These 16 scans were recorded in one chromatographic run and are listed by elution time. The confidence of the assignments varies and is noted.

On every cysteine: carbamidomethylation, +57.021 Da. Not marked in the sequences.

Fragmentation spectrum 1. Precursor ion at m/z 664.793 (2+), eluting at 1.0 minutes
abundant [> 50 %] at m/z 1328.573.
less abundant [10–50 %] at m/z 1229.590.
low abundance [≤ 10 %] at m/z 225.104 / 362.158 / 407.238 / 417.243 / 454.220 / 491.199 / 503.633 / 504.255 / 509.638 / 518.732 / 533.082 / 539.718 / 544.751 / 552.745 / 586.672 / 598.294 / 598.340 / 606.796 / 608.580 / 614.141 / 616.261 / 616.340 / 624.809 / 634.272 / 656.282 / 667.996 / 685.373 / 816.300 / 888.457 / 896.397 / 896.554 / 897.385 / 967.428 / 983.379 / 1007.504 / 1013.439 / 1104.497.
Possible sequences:
1. SHHANSPT(ph)AGAAK - 65%
2. SHHANS(ph)PTAGAAK - 25%
From protein: Microtubule-associated protein RP/EB family member 2 (MAPRE2, Q15555)
Fragment ions under the best match: b3 at 362.158 | y5 at 417.243 | y11++ at 552.745 | b6-H2O at 616.261 | b6 at 634.272 | precursor-NH3++ at 656.282 | y9 at 896.397 | y10 at 967.428 | b9 at 983.379 | y11 at 1104.497 | precursor at 1328.573

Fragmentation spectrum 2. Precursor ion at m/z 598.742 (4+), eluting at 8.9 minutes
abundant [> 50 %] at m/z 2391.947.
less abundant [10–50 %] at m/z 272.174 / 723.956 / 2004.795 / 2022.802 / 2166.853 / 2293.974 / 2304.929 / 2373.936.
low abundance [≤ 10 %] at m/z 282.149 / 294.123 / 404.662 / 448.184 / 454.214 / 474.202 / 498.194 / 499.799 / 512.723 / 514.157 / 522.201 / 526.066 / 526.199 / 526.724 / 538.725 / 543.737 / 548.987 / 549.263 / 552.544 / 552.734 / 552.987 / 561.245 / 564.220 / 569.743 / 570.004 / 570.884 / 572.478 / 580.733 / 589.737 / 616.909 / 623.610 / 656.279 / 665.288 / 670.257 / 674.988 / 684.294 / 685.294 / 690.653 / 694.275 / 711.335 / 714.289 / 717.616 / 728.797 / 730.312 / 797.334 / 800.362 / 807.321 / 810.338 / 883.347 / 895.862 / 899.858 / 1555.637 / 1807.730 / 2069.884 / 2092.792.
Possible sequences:
1. SHSDASVGSHSSTESEHGSSS(ph)PR - 80%
2. SHSDASVGSHSSTESEHGSS(ph)SPR - 15%
From protein: Dynamin-binding protein (DNMBP, Q6XZF7)
Fragment ions under the best match: y2 at 272.174 | b3-H2O at 294.123 | b10-H2O++ at 474.202 | b5 at 498.194 | y14+++ at 522.201 | y4 at 526.199 | b11++ at 526.724 | b12-H2O++ at 561.245 | y13-H3PO4++ at 665.288 | y6 at 670.257 | b7 at 684.294 | b14++ at 685.294 | y20+++ at 694.275 | y13++ at 714.289 | b15++ at 728.797 | y7 at 807.321 | b9-H2O at 810.338 | y17-NH3++ at 895.862 | y17 at 1807.730 | b21-H3PO4 at 2022.802 | y21-H3PO4 at 2069.884 | y22 at 2304.929 | precursor at 2391.947

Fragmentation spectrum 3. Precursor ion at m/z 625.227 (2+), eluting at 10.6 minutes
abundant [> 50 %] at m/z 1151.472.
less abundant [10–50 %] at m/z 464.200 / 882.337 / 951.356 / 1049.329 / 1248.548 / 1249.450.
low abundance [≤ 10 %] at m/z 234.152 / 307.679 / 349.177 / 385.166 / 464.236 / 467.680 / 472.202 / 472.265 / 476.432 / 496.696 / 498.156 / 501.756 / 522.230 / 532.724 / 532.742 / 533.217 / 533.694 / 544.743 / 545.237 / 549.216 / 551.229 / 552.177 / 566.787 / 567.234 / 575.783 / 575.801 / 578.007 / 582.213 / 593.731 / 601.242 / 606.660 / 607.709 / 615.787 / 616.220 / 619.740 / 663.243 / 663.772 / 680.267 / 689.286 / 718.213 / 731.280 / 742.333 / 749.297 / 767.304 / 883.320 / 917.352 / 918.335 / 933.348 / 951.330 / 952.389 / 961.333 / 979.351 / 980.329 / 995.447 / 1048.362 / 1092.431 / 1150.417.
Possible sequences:
1. SLS(ph)DSESDDSK - 99%
Formula: C44H73N12O28P
From protein: Chromobox protein homolog 3 (CBX3, Q13185)
Fragment ions: y3 at 349.177 | b4-H3PO4 at 385.166 | y4 at 464.200 | b5-H3PO4 at 472.202 | y10-H3PO4++ at 532.724 | y5-H2O at 533.217 | y5 at 551.229 | b5-H2O at 552.177 | b6-H3PO4 at 601.242 | precursor-H2O++ at 616.220 | y6-NH3 at 663.243 | y6 at 680.267 | y7-H2O at 749.297 | y7 at 767.304 | y8 at 882.337 | b9-H3PO4 at 918.335 | y9-H3PO4 at 951.356 | y9 at 1049.329 | precursor at 1249.450

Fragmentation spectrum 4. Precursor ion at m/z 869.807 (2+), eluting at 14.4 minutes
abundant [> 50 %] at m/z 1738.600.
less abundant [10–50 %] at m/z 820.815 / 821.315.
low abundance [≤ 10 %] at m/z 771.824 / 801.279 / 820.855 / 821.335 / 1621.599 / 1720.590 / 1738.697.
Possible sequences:
1. HDGRES(ph)FES(ph)EEEK - 60%
2. anything else - 40%
Fragment ions: y12++ at 801.279 | precursor-H3PO4++ at 820.815 | precursor-H3PO4++ M+1 at 821.315 | precursor at 1738.600

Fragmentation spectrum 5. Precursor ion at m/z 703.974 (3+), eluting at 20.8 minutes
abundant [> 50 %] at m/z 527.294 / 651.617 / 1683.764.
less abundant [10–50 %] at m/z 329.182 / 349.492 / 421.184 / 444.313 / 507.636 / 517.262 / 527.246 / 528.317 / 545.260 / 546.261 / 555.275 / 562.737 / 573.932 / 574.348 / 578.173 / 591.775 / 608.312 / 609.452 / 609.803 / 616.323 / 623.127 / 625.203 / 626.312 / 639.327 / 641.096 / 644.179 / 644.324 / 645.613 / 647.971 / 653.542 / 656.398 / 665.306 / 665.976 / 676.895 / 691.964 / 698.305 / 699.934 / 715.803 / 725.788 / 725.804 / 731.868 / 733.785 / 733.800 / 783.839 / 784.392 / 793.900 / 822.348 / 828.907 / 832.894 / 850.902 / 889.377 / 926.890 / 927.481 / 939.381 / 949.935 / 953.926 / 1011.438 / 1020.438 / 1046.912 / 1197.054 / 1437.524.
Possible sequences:
1. ASVASEVSTTS(ph)STS(ph)KPPTGR - 10%
2. ASVASEVSTTSS(ph)TS(ph)KPPTGR - 10%
3. ASVASEVSTTSST(ph)S(ph)KPPTGR - 5%
4. ASVASEVSTTS(ph)S(ph)TSKPPTGR - 5%
5. anything else - 70%
Fragment ions under the best match: b4 at 329.182 | a6 at 517.262 | b6-H2O at 527.246 | y5 at 527.294 | b6 at 545.260 | b7-H2O at 626.312 | b7 at 644.324 | precursor-NH3+++ at 698.305 | y13++ at 733.800 | b17++ at 889.377 | y17++ at 926.890 | b14-H2O at 1437.524 | y16-H3PO4 at 1683.764

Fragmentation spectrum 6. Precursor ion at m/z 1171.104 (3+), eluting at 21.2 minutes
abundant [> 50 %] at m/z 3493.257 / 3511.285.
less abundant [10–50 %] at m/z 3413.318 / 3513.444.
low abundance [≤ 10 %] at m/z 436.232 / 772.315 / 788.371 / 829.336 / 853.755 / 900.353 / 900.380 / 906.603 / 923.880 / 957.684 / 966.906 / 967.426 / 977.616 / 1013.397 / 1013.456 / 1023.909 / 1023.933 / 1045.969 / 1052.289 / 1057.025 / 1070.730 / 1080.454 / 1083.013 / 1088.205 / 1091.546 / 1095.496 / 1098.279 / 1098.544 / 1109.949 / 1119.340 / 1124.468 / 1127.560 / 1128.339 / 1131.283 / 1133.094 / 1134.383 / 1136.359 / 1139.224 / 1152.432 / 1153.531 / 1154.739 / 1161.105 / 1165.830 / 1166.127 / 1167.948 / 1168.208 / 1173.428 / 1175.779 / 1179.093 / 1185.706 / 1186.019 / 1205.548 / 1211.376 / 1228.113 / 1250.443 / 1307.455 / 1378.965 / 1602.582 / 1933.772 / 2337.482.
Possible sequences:
1. SESDY(ph)SDGDNDSINSTSNSNDTINCSSESSSR - 25%
2. SESDYS(ph)DGDNDSINSTSNSNDTINCSSESSSR - 15%
3. SES(ph)DYSDGDNDSINSTSNSNDTINCSSESSSR - 10%
4. S(ph)ESDYSDGDNDSINSTSNSNDTINCSSESSSR - 10%
5. anything else - 40%
Fragment ions under the best match: y14++ at 772.315 | y15++ at 829.336 | y18++ at 966.906 | y9 at 1013.397 | y19++ at 1023.909 | y20++ at 1080.454 | precursor at 3511.285

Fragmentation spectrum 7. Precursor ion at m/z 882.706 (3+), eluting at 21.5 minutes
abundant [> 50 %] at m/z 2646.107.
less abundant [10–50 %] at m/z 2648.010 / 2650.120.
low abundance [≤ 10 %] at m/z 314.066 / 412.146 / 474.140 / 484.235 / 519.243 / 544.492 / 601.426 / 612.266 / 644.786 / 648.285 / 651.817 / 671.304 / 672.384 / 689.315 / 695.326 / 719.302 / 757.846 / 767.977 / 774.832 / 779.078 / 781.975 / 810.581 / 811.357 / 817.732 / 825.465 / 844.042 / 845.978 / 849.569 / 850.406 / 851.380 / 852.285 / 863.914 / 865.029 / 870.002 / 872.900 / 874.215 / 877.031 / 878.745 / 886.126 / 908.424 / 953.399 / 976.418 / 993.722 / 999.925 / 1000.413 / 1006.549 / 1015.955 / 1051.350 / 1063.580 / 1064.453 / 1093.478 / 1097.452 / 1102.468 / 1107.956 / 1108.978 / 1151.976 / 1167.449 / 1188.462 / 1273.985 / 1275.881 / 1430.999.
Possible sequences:
1. GSSLSSESS(ph)PVSSPATNHSS(ph)PASTPK - 15%
2. GSSLSSESS(ph)PVSSPATNHSSPAST(ph)PK - 10%
3. GSSLSSES(ph)SPVSSPATNHSS(ph)PASTPK - 5%
4. GSSLSSES(ph)SPVSSPATNHSSPAST(ph)PK - 5%
5. anything else - 65%
Fragment ions under the best match: b6 at 519.243 | b7 at 648.285 | y15++ at 774.832 | y17++ at 872.900 | precursor-NH3+++ at 877.031 | y19++ at 999.925 | y20++ at 1064.453 | b23-H3PO4++ at 1102.468 | y21++ at 1107.956 | b12-H2O at 1167.449 | precursor at 2646.107

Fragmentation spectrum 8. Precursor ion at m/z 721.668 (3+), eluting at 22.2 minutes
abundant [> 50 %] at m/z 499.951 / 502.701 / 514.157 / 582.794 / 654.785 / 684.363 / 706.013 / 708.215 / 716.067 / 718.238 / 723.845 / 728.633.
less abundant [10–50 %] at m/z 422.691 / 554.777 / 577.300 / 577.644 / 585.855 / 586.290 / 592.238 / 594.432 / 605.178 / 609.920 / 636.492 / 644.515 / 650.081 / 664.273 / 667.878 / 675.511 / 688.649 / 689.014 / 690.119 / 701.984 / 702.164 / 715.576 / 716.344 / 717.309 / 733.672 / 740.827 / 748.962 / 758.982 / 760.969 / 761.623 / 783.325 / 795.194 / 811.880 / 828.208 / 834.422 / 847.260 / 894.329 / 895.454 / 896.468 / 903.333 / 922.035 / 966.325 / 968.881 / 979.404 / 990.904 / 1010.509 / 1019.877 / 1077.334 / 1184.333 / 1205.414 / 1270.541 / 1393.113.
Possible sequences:
1. S(ph)PARPQPGEGPGGPGGPPEVSR - 60%
2. anything else - 40%
Fragment ions: y6 at 684.363 | precursor-H3PO4+++ at 689.014 | b6 at 717.309 | y16++ at 723.845 | y9 at 895.454

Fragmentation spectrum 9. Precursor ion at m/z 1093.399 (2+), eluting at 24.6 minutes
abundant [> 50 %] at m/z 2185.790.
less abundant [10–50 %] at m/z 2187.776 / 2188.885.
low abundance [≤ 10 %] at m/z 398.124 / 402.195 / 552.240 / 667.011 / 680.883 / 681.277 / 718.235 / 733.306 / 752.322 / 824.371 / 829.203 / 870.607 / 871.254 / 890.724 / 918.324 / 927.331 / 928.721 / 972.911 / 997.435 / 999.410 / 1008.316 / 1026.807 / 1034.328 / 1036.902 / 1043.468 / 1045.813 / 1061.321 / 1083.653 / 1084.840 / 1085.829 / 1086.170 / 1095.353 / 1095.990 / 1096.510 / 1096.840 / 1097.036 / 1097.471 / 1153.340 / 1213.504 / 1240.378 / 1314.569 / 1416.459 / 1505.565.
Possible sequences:
1. ENSVCS(ph)DTSESSAAEFDDR - 40%
2. ENS(ph)VCSDTSESSAAEFDDR - 40%
3. ENSVCSDT(ph)SESSAAEFDDR - 5%
From protein: Unconventional prefoldin RPB5 interactor 1 (URI1, O94763)
Fragment ions under the best match: y4 at 552.240 | y5 at 681.277 | y6 at 752.322 | y9 at 997.435 | y11 at 1213.504 | y12 at 1314.569 | b13-H2O at 1416.459 | precursor at 2185.790

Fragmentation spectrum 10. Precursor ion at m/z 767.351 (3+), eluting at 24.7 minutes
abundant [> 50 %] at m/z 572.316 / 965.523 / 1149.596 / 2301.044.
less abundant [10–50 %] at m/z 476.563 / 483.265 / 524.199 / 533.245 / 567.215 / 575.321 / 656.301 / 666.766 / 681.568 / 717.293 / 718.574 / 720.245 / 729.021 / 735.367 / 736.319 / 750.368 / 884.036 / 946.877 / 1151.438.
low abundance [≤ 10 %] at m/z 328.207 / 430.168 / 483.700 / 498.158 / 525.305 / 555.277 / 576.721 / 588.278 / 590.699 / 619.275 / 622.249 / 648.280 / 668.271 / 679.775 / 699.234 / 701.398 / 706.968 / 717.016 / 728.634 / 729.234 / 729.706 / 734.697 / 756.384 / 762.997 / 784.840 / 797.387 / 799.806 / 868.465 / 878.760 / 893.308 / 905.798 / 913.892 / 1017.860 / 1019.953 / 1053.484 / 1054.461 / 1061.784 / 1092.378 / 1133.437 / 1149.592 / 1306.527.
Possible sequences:
1. EHYPVSS(ph)PSSPSPPAQPGGVSR - 50%
2. EHYPVS(ph)SPSSPSPPAQPGGVSR - 25%
3. EHY(ph)PVSSPSSPSPPAQPGGVSR - 10%
4. anything else - 15%
From protein: Ankyrin repeat domain-containing protein 17 (ANKRD17, O75179)
Fragment ions under the best match: b3 at 430.168 | y10++ at 483.265 | b10-H2O++ at 567.215 | y6 at 572.316 | b12-H3PO4++ at 619.275 | b12++ at 668.271 | precursor-H3PO4+++ at 734.697 | y9 at 868.465 | y10 at 965.523 | b20++ at 1019.953 | b10-H3PO4 at 1053.484 | b21-H2O++ at 1054.461 | b10-H2O at 1133.437 | y12 at 1149.596 | b10 at 1151.438

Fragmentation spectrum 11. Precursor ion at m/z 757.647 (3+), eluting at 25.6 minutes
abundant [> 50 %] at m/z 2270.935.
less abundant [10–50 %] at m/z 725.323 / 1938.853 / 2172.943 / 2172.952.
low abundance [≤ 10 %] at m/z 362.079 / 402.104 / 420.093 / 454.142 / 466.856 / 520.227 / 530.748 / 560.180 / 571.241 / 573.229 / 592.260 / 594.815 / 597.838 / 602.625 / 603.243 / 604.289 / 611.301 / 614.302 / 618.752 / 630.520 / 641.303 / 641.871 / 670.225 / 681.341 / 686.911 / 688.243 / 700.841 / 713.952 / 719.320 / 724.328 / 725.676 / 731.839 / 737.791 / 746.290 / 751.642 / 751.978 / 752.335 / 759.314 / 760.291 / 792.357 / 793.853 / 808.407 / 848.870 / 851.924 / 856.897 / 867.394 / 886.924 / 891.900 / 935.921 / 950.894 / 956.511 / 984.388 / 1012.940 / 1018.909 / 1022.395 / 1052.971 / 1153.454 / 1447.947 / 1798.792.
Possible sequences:
1. SFS(ph)ASQSTDREGAS(ph)PVTEVR - 40%
2. SFS(ph)ASQSTDREGASPVT(ph)EVR - 25%
3. S(ph)FSASQSTDREGAS(ph)PVTEVR - 10%
4. S(ph)FSASQSTDREGASPVT(ph)EVR - 10%
5. anything else - 15%
From protein: Zinc finger and BTB domain-containing protein 21 (ZBTB21, Q9ULJ3)
Fragment ions under the best match: b3 at 402.104 | b5 at 560.180 | b6-H2O at 670.225 | b6 at 688.243 | precursor-H2O+++ at 751.642 | precursor-NH3+++ at 751.978 | y14++ at 792.357 | y7 at 867.394 | y18++ at 1018.909 | y16 at 1798.792 | y18-H3PO4 at 1938.853 | precursor at 2270.935

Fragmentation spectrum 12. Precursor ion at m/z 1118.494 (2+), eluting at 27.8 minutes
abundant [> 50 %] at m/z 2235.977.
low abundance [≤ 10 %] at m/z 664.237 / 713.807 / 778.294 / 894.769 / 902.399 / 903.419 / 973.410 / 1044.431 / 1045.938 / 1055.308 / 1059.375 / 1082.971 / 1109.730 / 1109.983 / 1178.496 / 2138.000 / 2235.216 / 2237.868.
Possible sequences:
1. LDSDAVNTIESQSVS(ph)PDHNK - 40%
2. LDSDAVNTIESQS(ph)VSPDHNK - 10%
3. LDSDAVNTIES(ph)QSVSPDHNK - 10%
4. anything else - 40%
Fragment ions under the best match: y16++ at 903.419 | precursor-NH3++ at 1109.983 | y10 at 1178.496 | precursor at 2235.977

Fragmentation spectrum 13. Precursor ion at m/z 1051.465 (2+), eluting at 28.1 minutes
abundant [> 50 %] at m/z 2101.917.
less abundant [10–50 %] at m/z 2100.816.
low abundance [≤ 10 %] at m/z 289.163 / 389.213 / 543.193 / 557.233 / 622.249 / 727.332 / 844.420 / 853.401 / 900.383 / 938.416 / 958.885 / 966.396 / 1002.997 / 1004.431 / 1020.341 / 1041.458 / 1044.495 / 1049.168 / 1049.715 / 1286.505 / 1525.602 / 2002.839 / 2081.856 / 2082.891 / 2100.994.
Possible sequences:
1. SREDS(ph)PELNPPPGIEDNR - 45%
2. S(ph)REDSPELNPPPGIEDNR - 15%
3. anything else - 40%
Fragment ions under the best match: y2 at 289.163 | b5-H3PO4 at 557.233 | precursor at 2101.917

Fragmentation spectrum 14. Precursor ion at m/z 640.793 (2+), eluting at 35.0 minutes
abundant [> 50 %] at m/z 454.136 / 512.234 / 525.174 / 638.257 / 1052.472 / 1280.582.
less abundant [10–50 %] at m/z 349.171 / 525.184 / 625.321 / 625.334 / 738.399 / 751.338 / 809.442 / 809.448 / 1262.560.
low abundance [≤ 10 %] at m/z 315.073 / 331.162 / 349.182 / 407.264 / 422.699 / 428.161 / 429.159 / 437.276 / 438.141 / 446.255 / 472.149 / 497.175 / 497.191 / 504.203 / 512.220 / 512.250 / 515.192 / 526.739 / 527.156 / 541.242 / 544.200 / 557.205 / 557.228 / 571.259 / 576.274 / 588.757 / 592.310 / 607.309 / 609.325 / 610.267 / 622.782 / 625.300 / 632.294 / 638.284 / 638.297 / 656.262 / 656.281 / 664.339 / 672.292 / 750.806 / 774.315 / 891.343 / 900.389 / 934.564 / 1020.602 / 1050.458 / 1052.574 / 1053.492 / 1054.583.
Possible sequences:
1. EVY(ph)ALLYSDK - 99%
Formula: C56H86N11O21P
From protein: DNA methyltransferase 1-associated protein 1 (DMAP1, Q9NPF5)
Fragment ions: internal-Y(ph)A at 315.073 | y3-H2O at 331.162 | y3 at 349.171 | internal-Y(ph)AL at 428.161 | b3-H2O at 454.136 | b3 at 472.149 | y4 at 512.234 | b4-H2O at 525.174 | y8++ at 526.739 | internal-Y(ph)ALL at 541.242 | y9++ at 576.274 | y5-H2O at 607.309 | y5 at 625.321 | b5-H2O at 638.257 | b5 at 656.262 | y6 at 738.399 | b6-H2O at 751.338 | y7 at 809.442 | y8 at 1052.472 | precursor at 1280.582

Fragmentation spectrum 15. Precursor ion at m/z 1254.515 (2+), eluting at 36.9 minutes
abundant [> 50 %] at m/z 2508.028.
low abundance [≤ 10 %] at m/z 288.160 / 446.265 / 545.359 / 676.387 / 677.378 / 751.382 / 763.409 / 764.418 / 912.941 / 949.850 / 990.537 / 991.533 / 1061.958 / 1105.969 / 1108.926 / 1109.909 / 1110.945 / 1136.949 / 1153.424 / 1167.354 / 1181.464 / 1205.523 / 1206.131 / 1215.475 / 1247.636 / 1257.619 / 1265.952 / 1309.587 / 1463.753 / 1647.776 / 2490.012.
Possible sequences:
1. SSLSNCNS(ph)DSEQENISMVEGLK - 40%
2. SSLSNCNSDS(ph)EQENISMVEGLK - 35%
3. SSLS(ph)NCNSDSEQENISMVEGLK - 10%
From protein: SHC SH2 domain-binding protein 1 (SHCBP1, Q8NEM2)
Fragment ions under the best match: b3 at 288.160 | y4 at 446.265 | y6 at 676.387 | y7 at 763.409 | y9 at 990.537 | y19-H3PO4++ at 1061.958 | y19++ at 1110.945 | precursor-H3PO4++ at 1205.523 | y11 at 1247.636 | y15-H3PO4 at 1647.776

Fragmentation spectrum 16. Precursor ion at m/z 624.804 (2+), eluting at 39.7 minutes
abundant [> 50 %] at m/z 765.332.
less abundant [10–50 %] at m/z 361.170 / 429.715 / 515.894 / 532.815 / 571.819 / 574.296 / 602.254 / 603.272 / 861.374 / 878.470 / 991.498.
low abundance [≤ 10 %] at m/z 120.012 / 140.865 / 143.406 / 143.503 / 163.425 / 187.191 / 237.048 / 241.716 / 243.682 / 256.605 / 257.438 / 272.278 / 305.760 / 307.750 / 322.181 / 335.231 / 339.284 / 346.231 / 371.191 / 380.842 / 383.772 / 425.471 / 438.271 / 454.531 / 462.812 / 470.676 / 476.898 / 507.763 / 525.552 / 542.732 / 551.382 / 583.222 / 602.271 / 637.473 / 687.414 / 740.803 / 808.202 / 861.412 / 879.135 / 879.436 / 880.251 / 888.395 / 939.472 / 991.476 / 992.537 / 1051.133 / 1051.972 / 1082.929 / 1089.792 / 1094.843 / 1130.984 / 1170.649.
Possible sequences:
1. EQLLYLY(ph)AR - 60%
2. anything else - 40%
Fragment ions: b3 at 371.191 | y4 at 602.271 | y5 at 765.332 | y6-NH3 at 861.374 | y7 at 991.498

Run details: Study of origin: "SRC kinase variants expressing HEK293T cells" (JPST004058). The biological material was derived from Homo sapiens. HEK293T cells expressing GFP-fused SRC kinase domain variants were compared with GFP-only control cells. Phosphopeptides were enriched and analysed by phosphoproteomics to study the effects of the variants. The sample: strain: HEK293T; material: cell lysate; extract: TiO2 phosphopeptide enrichment. The digesting enzyme was trypsin.